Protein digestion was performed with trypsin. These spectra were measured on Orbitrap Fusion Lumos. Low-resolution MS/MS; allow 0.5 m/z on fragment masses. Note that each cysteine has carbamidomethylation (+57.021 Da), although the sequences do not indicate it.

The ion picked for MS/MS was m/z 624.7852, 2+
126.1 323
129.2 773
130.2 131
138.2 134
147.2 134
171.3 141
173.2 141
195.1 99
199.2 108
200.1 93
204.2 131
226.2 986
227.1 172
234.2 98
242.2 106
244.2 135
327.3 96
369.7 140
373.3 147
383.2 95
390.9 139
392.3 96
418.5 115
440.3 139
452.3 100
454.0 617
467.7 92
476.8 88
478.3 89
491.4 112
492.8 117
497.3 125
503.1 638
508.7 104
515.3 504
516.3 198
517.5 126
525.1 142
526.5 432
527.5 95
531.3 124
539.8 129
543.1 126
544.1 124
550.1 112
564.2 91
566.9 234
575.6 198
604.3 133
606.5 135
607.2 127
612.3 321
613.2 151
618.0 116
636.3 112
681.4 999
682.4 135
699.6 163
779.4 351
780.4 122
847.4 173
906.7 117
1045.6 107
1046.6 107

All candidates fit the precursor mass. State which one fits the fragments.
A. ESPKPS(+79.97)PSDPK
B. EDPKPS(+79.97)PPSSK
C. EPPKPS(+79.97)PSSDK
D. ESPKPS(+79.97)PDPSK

EDPKPS(+79.97)PPSSK, choice B. Tally of matched b and y ions: 5 for A, 10 for B, 3 for C and 5 for D.

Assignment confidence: probable
What each peak is: 681.4 is y7-H3PO4 | 129.2 is y1-H2O | 503.1 is y9++ or b10-H3PO4++ | 454.0 is y9-H3PO4++ or y8++ | 515.3 is y5 | 779.4 is y7 | 516.3 is y5 13C | 147.2 is y1 | 497.3 is y5-H2O | 780.4 is y7 13C | 418.5 is y4 | 636.3 is b6-H3PO4 | 452.3 is b4-H2O | 234.2 is y2